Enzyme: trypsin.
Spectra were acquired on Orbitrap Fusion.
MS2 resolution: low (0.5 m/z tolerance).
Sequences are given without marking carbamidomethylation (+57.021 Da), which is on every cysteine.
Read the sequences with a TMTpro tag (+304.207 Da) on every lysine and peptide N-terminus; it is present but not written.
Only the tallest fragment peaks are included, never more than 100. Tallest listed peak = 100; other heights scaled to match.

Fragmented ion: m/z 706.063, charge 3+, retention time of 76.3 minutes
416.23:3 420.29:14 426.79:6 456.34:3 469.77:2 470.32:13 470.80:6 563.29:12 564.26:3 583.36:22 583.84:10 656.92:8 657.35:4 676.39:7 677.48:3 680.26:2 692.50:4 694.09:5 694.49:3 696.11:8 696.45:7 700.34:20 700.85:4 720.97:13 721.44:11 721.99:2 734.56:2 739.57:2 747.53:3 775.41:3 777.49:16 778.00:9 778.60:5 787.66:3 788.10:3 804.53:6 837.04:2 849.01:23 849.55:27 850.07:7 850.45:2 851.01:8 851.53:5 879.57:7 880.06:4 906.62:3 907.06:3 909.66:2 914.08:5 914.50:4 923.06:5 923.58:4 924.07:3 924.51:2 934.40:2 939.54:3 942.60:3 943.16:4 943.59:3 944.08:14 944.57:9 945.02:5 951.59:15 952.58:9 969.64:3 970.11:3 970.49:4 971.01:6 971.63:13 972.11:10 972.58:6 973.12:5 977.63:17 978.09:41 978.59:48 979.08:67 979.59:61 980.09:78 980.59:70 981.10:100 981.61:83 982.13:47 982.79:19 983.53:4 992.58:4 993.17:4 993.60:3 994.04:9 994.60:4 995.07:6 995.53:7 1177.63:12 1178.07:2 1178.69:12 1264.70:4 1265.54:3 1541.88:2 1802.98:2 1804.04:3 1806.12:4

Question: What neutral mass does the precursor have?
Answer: 2115.167 Da; that is (m/z − 1.00728) times 3.

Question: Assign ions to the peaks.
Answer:
y_4	416.23
b_1	420.29
b_3^2+	470.32
y_5	563.29
y_5 M+1	564.26
b_5^2+	583.36
b_6^2+	656.92
y_6	676.39
y_6 M+1	677.48
precursor-H2O^3+	700.34
b_7^2+	720.97
b_8^2+	777.49
y_7	804.53
y_12^2+	849.01
b_9^2+	851.01
b_10^2+	879.57
b_11^2+	923.06
b_3	939.54
y_8	951.59
y_8 M+1	952.58
b_12^2+	971.63
y_10	1177.63
y_11	1264.70
y_11 M+1	1265.54

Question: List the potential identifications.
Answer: DKSPEFQLFGSPR
Confidence: 0.99
Runners-up: n/a